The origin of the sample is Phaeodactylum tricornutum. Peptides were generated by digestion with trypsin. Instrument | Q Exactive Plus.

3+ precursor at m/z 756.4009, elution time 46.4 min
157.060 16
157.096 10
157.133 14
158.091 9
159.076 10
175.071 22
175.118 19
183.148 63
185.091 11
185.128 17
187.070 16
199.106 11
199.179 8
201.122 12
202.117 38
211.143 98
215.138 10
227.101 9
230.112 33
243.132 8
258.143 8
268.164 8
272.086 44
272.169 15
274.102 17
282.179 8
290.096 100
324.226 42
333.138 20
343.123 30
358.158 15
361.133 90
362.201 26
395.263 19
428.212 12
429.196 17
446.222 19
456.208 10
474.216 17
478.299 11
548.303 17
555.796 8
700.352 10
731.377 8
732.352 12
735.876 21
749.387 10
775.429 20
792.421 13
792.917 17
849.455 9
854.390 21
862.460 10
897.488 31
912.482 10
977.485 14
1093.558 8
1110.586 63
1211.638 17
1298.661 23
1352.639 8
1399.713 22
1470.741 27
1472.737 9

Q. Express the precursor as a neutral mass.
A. Applying (m/z − 1.00728) × 3 yields 2266.181 Da.

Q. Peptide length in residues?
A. 22 residues in total.

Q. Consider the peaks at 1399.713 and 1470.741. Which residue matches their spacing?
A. The match is alanine (A): gap 71.028, residue mass 71.037.

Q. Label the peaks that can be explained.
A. 362.201 [y3] | 548.303 [y5] | 775.429 [y7] | 912.482 [y8] | 1110.586 [y10] | 555.796 [y10²⁺] | 1211.638 [y11] | 1298.661 [y12] | 1399.713 [y13] | 700.352 [y13²⁺] | 1470.741 [y14] | 735.876 [y14²⁺] | 792.421 [y15²⁺] | 897.488 [y17²⁺] | 175.071 [b2] | 290.096 [b3] | 361.133 [b4] | 474.216 [b5] | 258.143 [y2-NH3] | 1093.558 [y10-NH3] | 157.060 [b2-H2O] | 272.086 [b3-H2O] | 343.123 [b4-H2O] | 456.208 [b5-H2O] | 333.138 [a4] | 446.222 [a5] | 157.133 [int(AL-CO)] | 159.076 [int(DA-CO)] | 183.148 [int(LP-CO)] | 185.128 [int(AL)] | 187.070 [int(DA)] | 199.106 [int(TP)] | 201.122 [int(LS)] | 211.143 [int(LP)] | 274.102 [int(SDA)] | 282.179 [int(ALP)] | 324.226 [int(LPL)] | 395.263 [int(ALPL)] | 792.917 [y15²⁺ M+1]

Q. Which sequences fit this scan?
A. SSDALPLIATSTPTHNLSVSQK (0.99)